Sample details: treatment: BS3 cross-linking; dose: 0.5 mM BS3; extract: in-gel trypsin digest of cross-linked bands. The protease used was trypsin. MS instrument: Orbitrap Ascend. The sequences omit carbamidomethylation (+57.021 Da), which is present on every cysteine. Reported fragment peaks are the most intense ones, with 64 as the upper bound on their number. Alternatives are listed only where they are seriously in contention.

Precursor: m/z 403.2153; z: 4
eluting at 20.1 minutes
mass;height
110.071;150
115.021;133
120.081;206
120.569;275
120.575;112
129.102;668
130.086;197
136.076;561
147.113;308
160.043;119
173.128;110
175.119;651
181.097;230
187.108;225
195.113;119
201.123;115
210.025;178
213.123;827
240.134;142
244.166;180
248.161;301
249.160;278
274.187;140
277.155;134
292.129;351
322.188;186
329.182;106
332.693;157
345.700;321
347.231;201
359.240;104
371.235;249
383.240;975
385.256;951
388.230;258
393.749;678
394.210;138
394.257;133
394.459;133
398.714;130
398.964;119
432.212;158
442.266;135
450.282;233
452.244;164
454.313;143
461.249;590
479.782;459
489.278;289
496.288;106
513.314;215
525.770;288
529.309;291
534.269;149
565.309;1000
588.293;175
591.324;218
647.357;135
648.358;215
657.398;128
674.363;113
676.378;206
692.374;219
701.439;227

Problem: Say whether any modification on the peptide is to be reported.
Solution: No reportable modification.

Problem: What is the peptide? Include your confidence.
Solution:
1) RLLAHTNDEATNVR	near certain

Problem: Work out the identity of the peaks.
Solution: 110.071 H immonium, 175.119 y(1), 274.187 y(2), 388.230 y(3), 398.714 precursor-H2O++++, 398.964 precursor-NH3++++, 452.244 b(8)-H2O++, 454.313 b(4), 461.249 b(8)++, 489.278 y(4), 525.770 b(9)++

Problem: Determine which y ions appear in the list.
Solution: y1, y2, y3 and y4.

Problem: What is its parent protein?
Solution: Condensin complex subunit 1 (dpy-28, Q9U2M1), residues 432 to 445.